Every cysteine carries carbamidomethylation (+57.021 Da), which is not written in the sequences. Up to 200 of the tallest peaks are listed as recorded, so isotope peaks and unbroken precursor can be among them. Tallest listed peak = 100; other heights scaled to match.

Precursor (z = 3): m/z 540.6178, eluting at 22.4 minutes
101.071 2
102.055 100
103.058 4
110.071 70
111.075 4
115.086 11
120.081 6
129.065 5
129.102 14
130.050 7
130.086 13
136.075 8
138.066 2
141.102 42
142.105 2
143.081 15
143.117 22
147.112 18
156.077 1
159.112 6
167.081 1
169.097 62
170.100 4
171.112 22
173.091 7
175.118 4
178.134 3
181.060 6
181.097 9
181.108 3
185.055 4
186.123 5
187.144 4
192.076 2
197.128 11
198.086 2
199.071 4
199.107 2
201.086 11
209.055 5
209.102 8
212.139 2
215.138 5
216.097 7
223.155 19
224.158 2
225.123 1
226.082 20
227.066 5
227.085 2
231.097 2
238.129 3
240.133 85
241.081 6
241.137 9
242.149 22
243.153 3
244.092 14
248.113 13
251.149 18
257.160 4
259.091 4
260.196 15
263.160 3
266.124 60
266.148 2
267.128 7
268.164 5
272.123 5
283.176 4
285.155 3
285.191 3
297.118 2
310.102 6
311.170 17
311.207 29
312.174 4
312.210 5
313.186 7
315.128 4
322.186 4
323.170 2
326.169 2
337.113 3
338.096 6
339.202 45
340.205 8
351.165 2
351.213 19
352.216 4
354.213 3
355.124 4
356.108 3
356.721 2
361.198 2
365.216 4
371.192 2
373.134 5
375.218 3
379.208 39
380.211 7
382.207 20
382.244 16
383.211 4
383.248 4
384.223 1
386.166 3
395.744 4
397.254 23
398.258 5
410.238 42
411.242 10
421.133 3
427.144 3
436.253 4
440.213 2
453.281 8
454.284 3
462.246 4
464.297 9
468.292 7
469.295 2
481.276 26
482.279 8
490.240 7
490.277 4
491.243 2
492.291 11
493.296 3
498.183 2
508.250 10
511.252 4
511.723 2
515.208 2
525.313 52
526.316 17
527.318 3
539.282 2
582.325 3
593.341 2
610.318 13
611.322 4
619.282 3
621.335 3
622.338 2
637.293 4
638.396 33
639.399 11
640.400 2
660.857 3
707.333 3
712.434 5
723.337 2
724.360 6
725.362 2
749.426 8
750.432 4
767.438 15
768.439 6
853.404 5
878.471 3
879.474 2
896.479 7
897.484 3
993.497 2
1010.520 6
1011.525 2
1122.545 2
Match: PAAVAAENEEIGAHIK
Match confidence: almost certain, 99%
PTMs: none
Elemental formula: C70H114N20O24
Monoisotopic mass: 1618.8315 Da
Share of listed intensity explained: 79%
Cleavages seen: 14 of 15
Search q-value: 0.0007
Interpreted peaks:
- 101.07: int. GA-CO
- 102.06: E immonium
- 103.06: E immonium M+1
- 110.07: H immonium
- 111.08: H immonium M+1
- 115.09: int. AA-CO
- 129.07: int. GA
- 129.10: y1-H2O
- 130.09: y1-NH3
- 141.10: a2
- 142.11: a2 M+1
- 143.08: int. AA
- 143.12: int. AV-CO
- 147.11: y1
- 169.10: b2
- 170.10: b2 M+1
- 171.11: int. AV
- 173.09: int. AE-CO
- 181.11: int. AH-CO
- 201.09: int. AE
- 209.10: int. AH
- 212.14: a3
- 216.10: int. EN-CO
- 223.16: int. HI-CO
- 224.16: int. HI-CO M+1
- 226.08: int. EN-H2O
- 227.09: int. EN-H2O M+1
- 231.10: int. EE-CO
- 240.13: b3
- 241.08: int. EE-H2O
- 241.14: b3 M+1
- 242.15: int. AAV
- 243.15: int. AAV M+1
- 244.09: int. EN
- 251.15: int. HI
- 259.09: int. EE
- 260.20: y2
- 263.16: y5++
- 266.12: int. GAH
- 267.13: int. GAH M+1
- 272.12: int. AAE
- 297.12: int. AEN-H2O
- 311.21: a4
- 312.21: a4 M+1
- 313.19: int. AAVA
- 315.13: int. AEN
- 322.19: int. AHI
- 339.20: b4
- 340.21: b4 M+1
- 355.12: int. ENE-H2O
- 371.19: int. VAAE
- 373.13: int. ENE
- 375.22: y7-H2O++
- 379.21: int. IGAH
- 380.21: int. IGAH M+1
- 382.24: a5
- 383.25: a5 M+1
- 384.22: y7++
- 386.17: int. AAEN
- 397.25: y3
- 398.26: y3 M+1
- 410.24: b5
- 411.24: b5 M+1
- 453.28: a6
- 454.28: a6 M+1
- 468.29: y4
- 469.30: y4 M+1
- 481.28: b6
- 482.28: b6 M+1
- 525.31: y5
- 526.32: y5 M+1
- 527.32: y5 M+2
- 582.33: a7
- 610.32: b7
- 611.32: b7 M+1
- 638.40: y6
- 639.40: y6 M+1
- 640.40: y6 M+2
- 707.33: b8-NH3
- 724.36: b8
- 725.36: b8 M+1
- 749.43: y7-H2O
- 750.43: y7-H2O M+1
- 767.44: y7
- 768.44: y7 M+1
- 853.40: b9
- 878.47: y8-H2O
- 879.47: y8-H2O M+1
- 896.48: y8
- 897.48: y8 M+1
- 993.50: y9-NH3
- 1010.52: y9
- 1011.53: y9 M+1
- 1122.55: y10-NH3

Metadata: Material from Equus caballus was analysed. Experimental condition: material: synovial fluid; extract: ProteoMiner depleted. The sample was digested using trypsin. The spectra were recorded on Q Exactive.